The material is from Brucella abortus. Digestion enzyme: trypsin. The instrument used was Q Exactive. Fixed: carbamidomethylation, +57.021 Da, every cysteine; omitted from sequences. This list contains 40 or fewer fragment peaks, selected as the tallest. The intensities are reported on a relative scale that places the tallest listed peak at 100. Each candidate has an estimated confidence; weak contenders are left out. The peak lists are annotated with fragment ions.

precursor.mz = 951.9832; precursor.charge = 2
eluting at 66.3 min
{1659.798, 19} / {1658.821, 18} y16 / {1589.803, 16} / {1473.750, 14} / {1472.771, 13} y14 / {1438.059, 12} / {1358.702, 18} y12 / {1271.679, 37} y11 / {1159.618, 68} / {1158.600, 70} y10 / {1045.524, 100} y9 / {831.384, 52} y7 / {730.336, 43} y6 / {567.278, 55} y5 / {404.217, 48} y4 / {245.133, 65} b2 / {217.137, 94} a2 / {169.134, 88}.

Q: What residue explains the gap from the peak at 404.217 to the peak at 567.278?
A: The residue matching the gap of 163.061 is tyrosine (Y), residue mass 163.063.

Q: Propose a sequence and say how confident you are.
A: LMADGGSILTLTYYGAEK
Chance of being right: 0.99
Other possibilities: nothing close

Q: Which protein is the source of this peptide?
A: Enoyl-[acyl-carrier-protein] reductase [NADH] (fabI-1, Q57EU5), residues 137 to 154.

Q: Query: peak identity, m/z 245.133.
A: m/z 245.133 is due to b2, that is, the first 2 residues (LM), charge 1+.

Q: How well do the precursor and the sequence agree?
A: The calculated value is m/z 951.9795, and the resulting error is +3.9 ppm.